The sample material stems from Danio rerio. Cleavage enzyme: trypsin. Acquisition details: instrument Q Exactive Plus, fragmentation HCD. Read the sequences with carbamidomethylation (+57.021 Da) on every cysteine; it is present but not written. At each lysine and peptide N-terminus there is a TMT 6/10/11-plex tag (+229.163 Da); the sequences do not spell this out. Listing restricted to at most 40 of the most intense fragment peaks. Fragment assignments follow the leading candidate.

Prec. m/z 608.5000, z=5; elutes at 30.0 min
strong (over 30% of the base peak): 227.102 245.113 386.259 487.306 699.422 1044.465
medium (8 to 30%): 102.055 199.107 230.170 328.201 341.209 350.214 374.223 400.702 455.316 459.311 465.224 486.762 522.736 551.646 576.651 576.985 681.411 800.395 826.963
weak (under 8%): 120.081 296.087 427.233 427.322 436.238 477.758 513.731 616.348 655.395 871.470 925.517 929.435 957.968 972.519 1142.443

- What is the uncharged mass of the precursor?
  From (m/z − 1.00728) × 5 we get 3037.464 Da.

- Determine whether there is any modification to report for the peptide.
  Yes, this peptide has phosphorylation on S5.

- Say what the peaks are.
  y_2	245.113
b_8-H3PO4	1044.465
b_3	487.306
y_4	699.422
y_2-H2O	227.102
tag ion	230.170
internal PK	455.316
y_4-H2O(2+)	341.209
internal TP	199.107
y_4-H2O	681.411
b_6-H3PO4	800.395
imm. E	102.055
y_4(2+)	350.214
y_11-H2O(2+)	826.963
b_2	374.223
a_3	459.311
internal PEAK	655.395
b_4	616.348
y_6	925.517
b_7-H3PO4	929.435
b_14-H3PO4(2+)	957.968
internal PK-CO	427.322
b_8	1142.443
internal PEAKSE	871.470

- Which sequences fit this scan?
  1) SGIES(+79.97)DEDPEAKSETPEPKPE [0.99]

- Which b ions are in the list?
  b2, b3, b4 and b8.

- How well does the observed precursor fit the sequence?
  Against the calculated m/z of 608.4998, the error is +0.4 ppm.

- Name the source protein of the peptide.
  Myosin-9 isoform X1 (myh9b, A0AC58J082), residues 1940 to 1960.

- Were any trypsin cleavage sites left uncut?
  1 missed, following K12.